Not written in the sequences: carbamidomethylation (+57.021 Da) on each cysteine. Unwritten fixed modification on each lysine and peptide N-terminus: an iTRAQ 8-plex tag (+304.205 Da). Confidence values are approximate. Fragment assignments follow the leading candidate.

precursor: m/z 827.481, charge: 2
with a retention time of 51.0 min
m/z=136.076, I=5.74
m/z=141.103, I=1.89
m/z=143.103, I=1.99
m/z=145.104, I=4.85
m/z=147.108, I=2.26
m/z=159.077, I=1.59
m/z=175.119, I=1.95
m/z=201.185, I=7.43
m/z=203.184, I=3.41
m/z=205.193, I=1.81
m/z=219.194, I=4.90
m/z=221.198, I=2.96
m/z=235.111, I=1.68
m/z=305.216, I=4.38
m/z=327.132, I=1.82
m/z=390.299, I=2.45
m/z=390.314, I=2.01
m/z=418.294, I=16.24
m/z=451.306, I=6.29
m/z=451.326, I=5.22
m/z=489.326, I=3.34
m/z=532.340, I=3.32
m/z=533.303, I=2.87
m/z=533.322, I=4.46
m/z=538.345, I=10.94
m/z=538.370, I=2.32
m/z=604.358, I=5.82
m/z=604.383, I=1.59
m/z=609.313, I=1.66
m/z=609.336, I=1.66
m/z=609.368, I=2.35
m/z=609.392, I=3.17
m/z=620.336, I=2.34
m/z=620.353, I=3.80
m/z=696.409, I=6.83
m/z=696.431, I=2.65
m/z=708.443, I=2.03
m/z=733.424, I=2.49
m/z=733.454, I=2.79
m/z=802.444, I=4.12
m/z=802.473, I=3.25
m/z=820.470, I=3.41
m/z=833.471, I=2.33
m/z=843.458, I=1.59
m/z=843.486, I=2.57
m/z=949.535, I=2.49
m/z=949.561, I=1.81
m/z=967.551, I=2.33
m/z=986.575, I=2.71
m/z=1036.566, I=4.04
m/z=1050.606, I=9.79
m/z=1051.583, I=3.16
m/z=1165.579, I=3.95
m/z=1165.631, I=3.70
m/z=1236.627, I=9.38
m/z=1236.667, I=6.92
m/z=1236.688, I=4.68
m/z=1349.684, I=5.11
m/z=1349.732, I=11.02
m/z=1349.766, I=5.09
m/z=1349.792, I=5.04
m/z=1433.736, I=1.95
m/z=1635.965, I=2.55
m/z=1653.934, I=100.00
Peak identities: 175.12 y1 +R | 609.34 y5 | 949.54 y9 | 1050.61 y10 +T | 1165.63 y11 +D | 1236.67 y12 +A | 418.29 b1 +L | 489.33 b2 +A | 604.36 b3 +D | 833.47 b6 +TGA | 390.30 a1
What it could be:
1) LADTGAIVSLFSR (prob. 0.99)
PTMs: only the fixed ones
Formula: C67[13C]7H124N19[15N]O22
Order taken from the database: G5-A6, I7-V8, S9-S12

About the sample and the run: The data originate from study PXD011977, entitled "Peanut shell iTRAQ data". Species sampled: Arachis hypogaea. Experimental condition: run type: fraction series; material: shell; extract: high-pH reversed-phase peptide fraction; itraq channels: mixed treatment conditions. The peptides come from proteins digested with trypsin. Instrument | TripleTOF 5600.